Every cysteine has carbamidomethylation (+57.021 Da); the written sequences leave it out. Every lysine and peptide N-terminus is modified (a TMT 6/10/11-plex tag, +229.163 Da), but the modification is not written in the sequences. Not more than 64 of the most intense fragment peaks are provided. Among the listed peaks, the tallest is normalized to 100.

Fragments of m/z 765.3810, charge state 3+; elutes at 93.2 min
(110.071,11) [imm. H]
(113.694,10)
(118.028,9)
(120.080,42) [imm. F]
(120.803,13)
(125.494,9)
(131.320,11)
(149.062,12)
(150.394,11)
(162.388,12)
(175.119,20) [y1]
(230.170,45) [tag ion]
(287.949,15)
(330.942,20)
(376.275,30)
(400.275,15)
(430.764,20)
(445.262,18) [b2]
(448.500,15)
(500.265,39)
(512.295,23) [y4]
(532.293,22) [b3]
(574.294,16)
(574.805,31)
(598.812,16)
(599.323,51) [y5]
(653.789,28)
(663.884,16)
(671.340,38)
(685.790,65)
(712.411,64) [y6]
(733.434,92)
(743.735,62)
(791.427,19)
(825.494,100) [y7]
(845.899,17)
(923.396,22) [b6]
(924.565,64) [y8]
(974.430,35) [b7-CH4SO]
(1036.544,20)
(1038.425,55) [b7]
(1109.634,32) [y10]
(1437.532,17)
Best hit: SQSM[Oxidation]EDDFNAVLLSHTVR - firm
Mods: oxidation on M4
Chemical formula: C94[13C]4H157N26[15N]O34S
Monoisotopic mass: 2293.1212 Da
Intensity explained: 47%
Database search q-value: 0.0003
From protein: Secreted phosphoprotein 1 (SPP1, A0ABI7YLQ3)
Residues whose order the peaks leave open: S1-Q2, M4-D6, N9-A10, H15-V17

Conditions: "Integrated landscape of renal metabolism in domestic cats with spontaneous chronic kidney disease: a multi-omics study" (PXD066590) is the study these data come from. The sample was sourced from Felis catus. Sample details: material: kidney medulla. Digestion protease: trypsin. The spectra were recorded on Orbitrap Fusion Lumos.